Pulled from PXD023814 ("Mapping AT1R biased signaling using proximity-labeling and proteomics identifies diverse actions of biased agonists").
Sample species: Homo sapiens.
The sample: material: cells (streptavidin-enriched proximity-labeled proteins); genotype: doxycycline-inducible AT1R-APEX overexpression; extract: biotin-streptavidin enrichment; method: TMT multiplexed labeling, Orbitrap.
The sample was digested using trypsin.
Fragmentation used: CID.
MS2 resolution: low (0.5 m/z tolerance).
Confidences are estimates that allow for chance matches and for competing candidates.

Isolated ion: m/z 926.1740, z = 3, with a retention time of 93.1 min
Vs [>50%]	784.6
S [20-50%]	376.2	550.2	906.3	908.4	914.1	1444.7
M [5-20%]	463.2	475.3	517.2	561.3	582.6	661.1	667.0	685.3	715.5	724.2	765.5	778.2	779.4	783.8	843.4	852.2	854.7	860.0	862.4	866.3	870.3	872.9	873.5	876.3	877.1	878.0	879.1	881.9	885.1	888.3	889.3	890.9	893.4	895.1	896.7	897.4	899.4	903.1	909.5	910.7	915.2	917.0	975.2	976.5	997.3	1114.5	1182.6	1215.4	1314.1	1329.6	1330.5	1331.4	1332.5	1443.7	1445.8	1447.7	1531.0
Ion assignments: 376.2 y1+ | 463.2 y2+ | 550.2 y3+ | 778.2 y5+ | 906.3 y6+ | 1447.7 y11+ | 724.2 y11++ | 854.7 y13++ | 997.3 y16++ | 685.3 b5+ | 784.6 b6+ | 1182.6 b10+ | 1329.6 b11+ | 1444.7 b12+ | 888.3 y6-H2O+ | 889.3 y6-NH3+ | 715.5 y11-H2O++ | 870.3 b15-H2O++ | 779.4 y5+ isotope | 1330.5 b11+ isotope | 1445.8 b12+ isotope
Peptide: (+229.16)-AN(+0.98)GIVVPSTIFDPSELQDLSSK(+229.16) (confidence 90%)
Mods: a TMT 6/10/11-plex tag on the N-terminus, deamidation on N2 and a TMT 6/10/11-plex tag on K22; Chemical formula: C118[13C]8H204N26[15N]2O41; Monoisotopic mass: 2775.4948 Da; Share of listed intensity explained: 45%; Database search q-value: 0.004; Protein's organism: Homo sapiens; Precursor neutral mass: 2775.500 Da; Order taken from the database: A1-V5, P7-T9, P13-L16, D18-L19